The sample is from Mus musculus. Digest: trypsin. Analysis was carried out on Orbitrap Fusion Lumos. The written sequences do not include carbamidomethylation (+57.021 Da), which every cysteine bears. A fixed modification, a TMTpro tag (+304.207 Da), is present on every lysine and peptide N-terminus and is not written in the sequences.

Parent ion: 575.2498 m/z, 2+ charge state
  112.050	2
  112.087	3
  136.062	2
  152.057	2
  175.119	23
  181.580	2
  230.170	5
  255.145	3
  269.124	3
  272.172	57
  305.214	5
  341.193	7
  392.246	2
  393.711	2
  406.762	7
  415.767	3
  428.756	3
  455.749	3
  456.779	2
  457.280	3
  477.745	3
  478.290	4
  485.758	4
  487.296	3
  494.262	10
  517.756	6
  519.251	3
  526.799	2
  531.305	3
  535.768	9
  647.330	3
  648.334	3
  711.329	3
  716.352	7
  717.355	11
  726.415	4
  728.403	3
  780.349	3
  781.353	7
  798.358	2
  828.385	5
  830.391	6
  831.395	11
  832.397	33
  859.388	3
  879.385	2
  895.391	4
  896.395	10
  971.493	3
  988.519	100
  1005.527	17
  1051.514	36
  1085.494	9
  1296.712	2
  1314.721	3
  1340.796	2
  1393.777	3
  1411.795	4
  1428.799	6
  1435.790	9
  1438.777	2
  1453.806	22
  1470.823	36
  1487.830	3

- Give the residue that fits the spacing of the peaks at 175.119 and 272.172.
  A difference of 97.053 is observed; it matches proline (P), residue mass 97.053.

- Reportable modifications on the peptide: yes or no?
  Yep: oxidation on M3 and phosphorylation on S5.

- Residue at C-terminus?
  R (arginine).

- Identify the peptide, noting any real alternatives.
  SGM[+15.9949]DS[+79.9663]PR (prob. 99%)

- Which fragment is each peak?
  imm(R-NH3) 112.087, y1 175.119, y2-NH3 255.145, y2 272.172, cleaved tag 305.214, y3-H3PO4 341.193, b1 392.246, b4-CH4SO 647.330, b4 711.329, b5-H3PO4 780.349

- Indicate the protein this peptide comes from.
  WAS/WASL-interacting protein family member 1 (Wipf1, Q8K1I7), residues 395 to 401.

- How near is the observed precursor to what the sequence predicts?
  The calculated m/z equals 575.2502; accordingly, the error equals -0.6 ppm.

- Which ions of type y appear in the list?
  y1 and y2.